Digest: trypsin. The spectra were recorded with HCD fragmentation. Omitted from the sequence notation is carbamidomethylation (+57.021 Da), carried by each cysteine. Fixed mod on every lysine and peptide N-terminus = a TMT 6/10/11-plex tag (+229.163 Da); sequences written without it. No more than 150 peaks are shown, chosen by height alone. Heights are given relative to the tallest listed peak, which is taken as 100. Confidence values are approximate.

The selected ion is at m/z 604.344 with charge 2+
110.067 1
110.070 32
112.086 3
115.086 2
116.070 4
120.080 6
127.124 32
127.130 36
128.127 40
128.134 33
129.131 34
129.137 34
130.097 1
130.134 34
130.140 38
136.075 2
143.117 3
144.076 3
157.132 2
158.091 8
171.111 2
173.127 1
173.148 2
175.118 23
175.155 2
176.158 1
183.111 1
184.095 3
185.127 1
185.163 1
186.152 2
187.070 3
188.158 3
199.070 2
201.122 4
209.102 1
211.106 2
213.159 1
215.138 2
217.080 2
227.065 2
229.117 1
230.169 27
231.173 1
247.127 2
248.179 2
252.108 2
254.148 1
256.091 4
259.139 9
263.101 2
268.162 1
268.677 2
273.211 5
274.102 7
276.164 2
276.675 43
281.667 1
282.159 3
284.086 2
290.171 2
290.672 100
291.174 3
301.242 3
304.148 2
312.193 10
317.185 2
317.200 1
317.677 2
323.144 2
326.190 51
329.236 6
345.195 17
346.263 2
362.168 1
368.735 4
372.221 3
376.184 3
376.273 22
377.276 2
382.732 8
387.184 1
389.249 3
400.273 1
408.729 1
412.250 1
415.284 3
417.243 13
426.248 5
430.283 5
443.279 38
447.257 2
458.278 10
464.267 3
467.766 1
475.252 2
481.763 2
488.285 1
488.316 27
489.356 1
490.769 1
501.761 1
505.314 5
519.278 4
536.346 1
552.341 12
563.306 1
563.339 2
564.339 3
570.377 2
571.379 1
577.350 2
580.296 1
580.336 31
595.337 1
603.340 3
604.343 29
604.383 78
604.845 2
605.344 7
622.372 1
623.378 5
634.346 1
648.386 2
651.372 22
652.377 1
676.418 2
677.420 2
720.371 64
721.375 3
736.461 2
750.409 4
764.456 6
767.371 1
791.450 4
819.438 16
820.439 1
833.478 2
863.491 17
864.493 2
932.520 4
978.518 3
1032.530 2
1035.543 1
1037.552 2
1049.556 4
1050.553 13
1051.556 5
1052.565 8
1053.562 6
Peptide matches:
1. DIFDVLTR | confident
PTMs: only the fixed ones; Chemical formula: C52[13C]4H91N12[15N]O16; Intensity explained: 45%; Backbone bonds with an ion: 6 of 7; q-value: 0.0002
Ions assigned: 112.086: R-NH3 immonium; 120.080: F immonium; 127.124: reporter; 127.130: reporter; 128.127: reporter; 128.134: reporter; 129.131: reporter; 129.137: reporter; 130.134: reporter; 130.140: reporter; 158.091: y1-NH3+; 175.118: y1+; 230.169: intact tag; 231.173: intact tag isotope; 259.139: y2-NH3+; 276.164: y2+; 317.200: a1+; 345.195: b1+; 362.168: internal FDV; 372.221: y3-NH3+; 376.184: internal IFD; 389.249: y3+; 430.283: a2+; 458.278: b2+; 475.252: internal IFDV; 488.316: y4+; 577.350: a3+; 595.337: precursor-H2O++; 604.343: precursor++; 604.845: precursor++ isotope; 720.371: b4+; 721.375: b4+ isotope; 750.409: y6+; 791.450: a5+; 819.438: b5+; 820.439: b5+ isotope; 863.491: y7+; 864.493: y7+ isotope; 932.520: b6+